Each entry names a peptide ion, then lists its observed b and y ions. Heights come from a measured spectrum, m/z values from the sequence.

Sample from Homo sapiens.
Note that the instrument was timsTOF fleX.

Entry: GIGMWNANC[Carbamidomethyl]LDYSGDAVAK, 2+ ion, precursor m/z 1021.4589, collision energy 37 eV
317.2183	100	y3
545.2541	93	b5
560.3038	52	y6
730.3341	58	b7
810.3992	67	y8
1232.5187	52	b11
1482.6140	30	b13

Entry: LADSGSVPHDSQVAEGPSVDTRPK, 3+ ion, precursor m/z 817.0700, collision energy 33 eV
501.3144	25	y4
616.3413	45	y5
628.3357	7	y12(2+)
630.3093	53	b7
793.3945	89	y15(2+)
802.4418	20	y7
899.4945	17	y8
910.4503	100	y17(2+)
956.5160	41	y9
1003.5005	38	y19(2+)
1133.0408	54	y22(2+)
1255.6641	7	y12

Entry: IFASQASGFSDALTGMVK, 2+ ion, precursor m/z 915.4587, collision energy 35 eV
419.2289	49	b4
434.2432	58	y4
535.2908	57	y5
547.2875	89	b5
618.3246	76	b6
648.3749	66	y6
705.3566	75	b7
762.3781	88	b8
909.4465	83	b9
921.4710	88	y9
996.4785	100	b10
1068.5394	82	y10
1125.5609	96	y11
1182.5426	88	b12
1212.5929	61	y12
1283.6300	52	y13
1453.6958	27	b15
1498.7206	61	y15
1584.7363	70	b16

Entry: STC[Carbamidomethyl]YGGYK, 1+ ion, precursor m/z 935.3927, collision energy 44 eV
367.1976	87	y3
424.2191	83	y4
512.1810	97	b4
569.2025	84	b5
587.2824	77	y5
747.3130	100	y6
789.2872	65	b7

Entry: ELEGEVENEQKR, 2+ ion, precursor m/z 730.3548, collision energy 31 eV
303.2139	45	y2
372.1765	38	b3
429.1980	100	b4
431.2725	76	y3
558.2406	25	b5
657.3090	41	b6
674.3580	62	y5
786.3516	49	b7
803.4006	41	y6
902.4690	36	y7
1029.4371	21	b9
1031.5116	34	y8
1088.5331	10	y9
1217.5757	9	y10

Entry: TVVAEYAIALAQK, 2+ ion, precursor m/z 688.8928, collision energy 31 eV
201.1234	72	b2
300.1918	65	b3
346.2085	75	y3
371.2289	22	b4
459.2926	39	y4
500.2715	54	b5
530.3297	78	y5
643.4138	57	y6
663.3348	15	b6
714.4509	100	y7
734.3719	50	b7
847.4560	41	b8
877.5142	55	y8
918.4931	25	b9
1006.5568	38	y9
1031.5771	26	b10
1077.5939	48	y10
1102.6143	16	b11
1176.6624	56	y11

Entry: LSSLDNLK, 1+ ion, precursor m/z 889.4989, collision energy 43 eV
374.2398	100	y3
489.2667	42	y4
689.3828	70	y6
743.3934	37	b7
776.4149	25	y7

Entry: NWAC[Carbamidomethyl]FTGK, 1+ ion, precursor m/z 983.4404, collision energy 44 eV
372.1666	92	b3
452.2504	62	y4
532.1973	27	b4
612.2810	95	y5
679.2657	100	b5
683.3181	73	y6
780.3134	73	b6
869.3975	78	y7